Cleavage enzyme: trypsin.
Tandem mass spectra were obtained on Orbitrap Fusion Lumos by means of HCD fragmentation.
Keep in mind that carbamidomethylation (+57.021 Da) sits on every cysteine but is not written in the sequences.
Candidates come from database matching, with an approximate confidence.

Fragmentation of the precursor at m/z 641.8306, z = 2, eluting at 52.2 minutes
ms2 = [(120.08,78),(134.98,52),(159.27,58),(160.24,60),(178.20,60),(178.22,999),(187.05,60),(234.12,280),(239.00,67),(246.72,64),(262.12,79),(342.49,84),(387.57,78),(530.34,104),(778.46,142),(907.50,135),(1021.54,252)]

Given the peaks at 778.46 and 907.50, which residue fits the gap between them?
Difference 129.04, in line with glutamate (E) (residue mass 129.04).

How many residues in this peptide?
Its length is 9 residues.

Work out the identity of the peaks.
ion	m/z
y3 +LK[GG]R	530.34
y5 +TF	778.46
y6 +E	907.50
y7 +N	1021.54
b2 +NF	262.12
a2	234.12
immonium F	120.08

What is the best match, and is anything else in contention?
  NFNETFLK[GG]R	firm

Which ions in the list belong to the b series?
b2.

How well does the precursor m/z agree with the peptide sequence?
Theory gives m/z 641.8306; the error is then 0.0 ppm.

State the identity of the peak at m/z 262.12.
The peak at m/z 262.12 is b2: the first 2 residues (NF), charge 1+.